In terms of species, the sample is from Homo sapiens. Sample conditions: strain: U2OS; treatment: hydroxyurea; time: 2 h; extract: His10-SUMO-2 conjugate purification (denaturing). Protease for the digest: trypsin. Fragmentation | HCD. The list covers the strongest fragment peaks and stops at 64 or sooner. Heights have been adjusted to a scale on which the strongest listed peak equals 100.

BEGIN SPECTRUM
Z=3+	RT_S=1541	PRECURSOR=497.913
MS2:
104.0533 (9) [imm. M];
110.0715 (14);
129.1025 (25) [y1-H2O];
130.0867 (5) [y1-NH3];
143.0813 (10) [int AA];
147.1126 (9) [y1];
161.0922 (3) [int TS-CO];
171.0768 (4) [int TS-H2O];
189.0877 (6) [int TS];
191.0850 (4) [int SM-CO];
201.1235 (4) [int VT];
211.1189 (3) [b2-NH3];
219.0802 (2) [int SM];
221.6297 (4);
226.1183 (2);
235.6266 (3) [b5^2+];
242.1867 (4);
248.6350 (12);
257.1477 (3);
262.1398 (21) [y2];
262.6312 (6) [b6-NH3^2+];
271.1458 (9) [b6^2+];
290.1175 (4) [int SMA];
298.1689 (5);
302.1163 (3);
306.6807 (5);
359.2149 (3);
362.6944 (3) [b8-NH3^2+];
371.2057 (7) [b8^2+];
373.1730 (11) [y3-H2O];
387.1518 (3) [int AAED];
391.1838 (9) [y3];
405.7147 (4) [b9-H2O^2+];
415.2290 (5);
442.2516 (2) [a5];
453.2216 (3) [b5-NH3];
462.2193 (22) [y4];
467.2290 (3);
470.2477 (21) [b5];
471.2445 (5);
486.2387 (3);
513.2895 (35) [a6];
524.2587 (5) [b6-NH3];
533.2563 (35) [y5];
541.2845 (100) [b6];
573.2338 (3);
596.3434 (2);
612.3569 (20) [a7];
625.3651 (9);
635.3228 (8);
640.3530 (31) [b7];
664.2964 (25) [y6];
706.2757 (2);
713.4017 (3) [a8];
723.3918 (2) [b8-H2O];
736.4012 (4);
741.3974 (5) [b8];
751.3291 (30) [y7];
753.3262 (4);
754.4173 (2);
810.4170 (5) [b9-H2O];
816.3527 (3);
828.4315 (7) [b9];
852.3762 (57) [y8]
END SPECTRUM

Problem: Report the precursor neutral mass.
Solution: 1490.717 Da, where the mass equals 3 times (m/z − 1.00728).

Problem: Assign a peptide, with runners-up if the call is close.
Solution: {"ARGGQAVTSMAAEDK": "high, 99%"}